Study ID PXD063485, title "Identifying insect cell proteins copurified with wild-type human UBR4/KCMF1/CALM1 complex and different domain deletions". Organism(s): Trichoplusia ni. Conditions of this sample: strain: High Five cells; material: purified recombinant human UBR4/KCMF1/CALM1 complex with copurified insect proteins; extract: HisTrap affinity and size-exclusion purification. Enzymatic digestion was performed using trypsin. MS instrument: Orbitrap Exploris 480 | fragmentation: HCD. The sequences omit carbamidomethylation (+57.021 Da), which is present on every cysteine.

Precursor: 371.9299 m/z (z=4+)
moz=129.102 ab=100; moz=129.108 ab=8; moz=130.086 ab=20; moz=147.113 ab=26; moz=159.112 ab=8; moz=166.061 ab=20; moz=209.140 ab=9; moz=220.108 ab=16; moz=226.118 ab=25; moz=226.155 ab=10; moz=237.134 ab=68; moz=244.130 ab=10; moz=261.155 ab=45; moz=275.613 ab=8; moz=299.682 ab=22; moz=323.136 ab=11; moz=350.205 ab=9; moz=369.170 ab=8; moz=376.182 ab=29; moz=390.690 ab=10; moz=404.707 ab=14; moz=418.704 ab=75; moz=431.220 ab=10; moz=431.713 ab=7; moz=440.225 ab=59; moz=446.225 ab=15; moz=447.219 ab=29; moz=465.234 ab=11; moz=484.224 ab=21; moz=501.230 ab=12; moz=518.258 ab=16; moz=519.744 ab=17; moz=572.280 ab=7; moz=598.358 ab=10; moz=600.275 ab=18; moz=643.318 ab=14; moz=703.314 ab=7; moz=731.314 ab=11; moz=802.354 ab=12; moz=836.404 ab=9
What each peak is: y1 at 147.113 | y2 at 261.155 | y3 at 376.182 | y4 at 447.219 | y5 at 518.258 | b2 at 237.134 | b7 at 836.404 | b7(2+) at 418.704 | b8(2+) at 484.224 | b9(2+) at 519.744 | y1-H2O at 129.102 | y1-NH3 at 130.086 | y2-NH3 at 244.130 | y5-NH3 at 501.230 | a2 at 209.140
Ranking: {"VHQGEREMAADNK": 0.99}
Elemental formula: C59H97N21O22S
Theoretical neutral mass: 1483.6838 Da
Mass error: +4.5 ppm
Matched intensity: 58%
Source protein: Heat shock 70 kDa protein cognate 5 (LOC113505692, A0A7E5WTY1)
Position in protein: 493-505
Order taken from the database: V1-H2, Q3-E7